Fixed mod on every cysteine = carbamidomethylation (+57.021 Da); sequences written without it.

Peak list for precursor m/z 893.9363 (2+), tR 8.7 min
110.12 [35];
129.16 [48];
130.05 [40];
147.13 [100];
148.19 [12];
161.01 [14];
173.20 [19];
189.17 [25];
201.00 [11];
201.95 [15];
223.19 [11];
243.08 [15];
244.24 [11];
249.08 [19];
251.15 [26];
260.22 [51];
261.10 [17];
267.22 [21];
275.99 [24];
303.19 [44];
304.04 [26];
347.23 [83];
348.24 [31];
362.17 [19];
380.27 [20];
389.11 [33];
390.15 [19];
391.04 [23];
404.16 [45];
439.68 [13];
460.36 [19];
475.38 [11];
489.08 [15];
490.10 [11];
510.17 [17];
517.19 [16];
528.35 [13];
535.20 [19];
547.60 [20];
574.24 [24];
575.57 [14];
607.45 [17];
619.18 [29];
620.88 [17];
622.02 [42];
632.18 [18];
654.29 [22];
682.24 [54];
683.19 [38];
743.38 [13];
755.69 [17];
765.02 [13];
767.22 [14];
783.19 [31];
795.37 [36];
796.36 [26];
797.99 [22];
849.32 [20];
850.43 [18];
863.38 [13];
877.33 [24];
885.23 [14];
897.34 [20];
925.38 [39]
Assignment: TSNLEHLECENISLK
Match confidence: 99%
Could also be: none found
Elemental formula: C74H123N21O28S
Calculated monoisotopic mass: 1785.8567 Da
Mass error: +0.7 ppm
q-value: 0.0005
Observed mass: 1785.858 Da
Order not shown by the fragments: T1-S2, L4-E5, C9-E10
Fragment matches:
m/z 110.12: immonium H
m/z 129.16: y1-H2O
m/z 147.13: y1
m/z 161.01: a2
m/z 189.17: b2
m/z 260.22: y2
m/z 303.19: b3
m/z 347.23: y3
m/z 460.36: y4
m/z 517.19: a5
m/z 574.24: y5
m/z 622.02: y10^2+
m/z 654.29: a6
m/z 682.24: b6
m/z 795.37: b7
m/z 863.38: y7
m/z 885.23: precursor-H2O^2+

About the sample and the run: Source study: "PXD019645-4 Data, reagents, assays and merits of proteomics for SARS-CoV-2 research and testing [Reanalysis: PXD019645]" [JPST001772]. Protease used: trypsin. Instrument = Orbitrap Fusion Lumos. Fragment masses are of low resolution, good to about 0.5 m/z.